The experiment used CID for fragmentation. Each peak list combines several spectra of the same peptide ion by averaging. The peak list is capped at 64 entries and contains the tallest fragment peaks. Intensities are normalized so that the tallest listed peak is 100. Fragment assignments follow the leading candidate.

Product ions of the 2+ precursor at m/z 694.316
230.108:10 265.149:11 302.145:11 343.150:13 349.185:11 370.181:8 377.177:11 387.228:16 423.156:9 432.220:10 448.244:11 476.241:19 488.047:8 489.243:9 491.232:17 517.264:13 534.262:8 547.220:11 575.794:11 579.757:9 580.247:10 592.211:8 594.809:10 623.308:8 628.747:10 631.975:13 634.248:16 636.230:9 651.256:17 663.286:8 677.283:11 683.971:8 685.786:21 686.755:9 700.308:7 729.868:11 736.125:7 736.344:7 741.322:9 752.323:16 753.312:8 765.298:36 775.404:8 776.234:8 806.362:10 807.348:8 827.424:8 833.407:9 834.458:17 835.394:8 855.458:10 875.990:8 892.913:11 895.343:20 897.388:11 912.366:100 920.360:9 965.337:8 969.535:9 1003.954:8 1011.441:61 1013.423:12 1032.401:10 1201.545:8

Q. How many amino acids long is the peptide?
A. The peptide has 12 residues.

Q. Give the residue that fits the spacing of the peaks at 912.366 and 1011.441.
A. They sit 99.075 apart, and that matches valine (V) (residue mass 99.068).

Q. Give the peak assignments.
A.
b3 230.108
a4 349.185
b4 377.177
a5 448.244
b5 476.241
y4 491.232
y9^2+ 579.757
b6 623.308
y5 651.256
p-17^2+ 685.786
y6 765.298
y7-17 895.343
b8 897.388
y7 912.366
y8 1011.441

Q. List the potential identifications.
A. GTAFVFNC(+57.02)QMGR
Reliability: 99%
Not ruled out: n/a